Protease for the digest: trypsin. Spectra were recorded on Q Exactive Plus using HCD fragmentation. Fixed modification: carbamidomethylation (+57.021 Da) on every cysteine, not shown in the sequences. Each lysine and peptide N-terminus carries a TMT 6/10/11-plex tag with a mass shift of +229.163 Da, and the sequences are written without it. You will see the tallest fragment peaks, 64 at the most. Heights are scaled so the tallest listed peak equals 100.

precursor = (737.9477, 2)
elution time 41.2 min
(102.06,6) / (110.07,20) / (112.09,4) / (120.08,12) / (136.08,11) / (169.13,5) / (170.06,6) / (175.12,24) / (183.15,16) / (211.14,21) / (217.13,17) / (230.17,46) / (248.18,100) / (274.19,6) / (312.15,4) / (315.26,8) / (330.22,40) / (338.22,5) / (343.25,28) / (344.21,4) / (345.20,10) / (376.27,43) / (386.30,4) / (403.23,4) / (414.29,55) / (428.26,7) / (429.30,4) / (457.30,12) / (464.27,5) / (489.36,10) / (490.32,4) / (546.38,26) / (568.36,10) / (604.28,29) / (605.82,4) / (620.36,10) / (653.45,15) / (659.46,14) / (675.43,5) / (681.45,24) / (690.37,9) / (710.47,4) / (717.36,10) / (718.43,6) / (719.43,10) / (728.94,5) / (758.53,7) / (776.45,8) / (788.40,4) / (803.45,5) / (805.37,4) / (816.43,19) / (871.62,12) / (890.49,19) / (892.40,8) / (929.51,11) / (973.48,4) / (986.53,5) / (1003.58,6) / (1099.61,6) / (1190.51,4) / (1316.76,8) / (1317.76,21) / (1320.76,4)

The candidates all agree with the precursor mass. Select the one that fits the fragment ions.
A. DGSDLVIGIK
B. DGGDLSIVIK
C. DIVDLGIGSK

Choice A, DGSDLVIGIK.

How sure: 99%
Peak identities: 230.17 tag ion, 345.20 b1, 376.27 y1, 489.36 y2, 546.38 y3, 604.28 b4, 659.46 y4, 717.36 b5, 728.94 precursor-H2O(2+), 758.53 y5, 816.43 b6, 871.62 y6, 929.51 b7, 986.53 b8, 1099.61 b9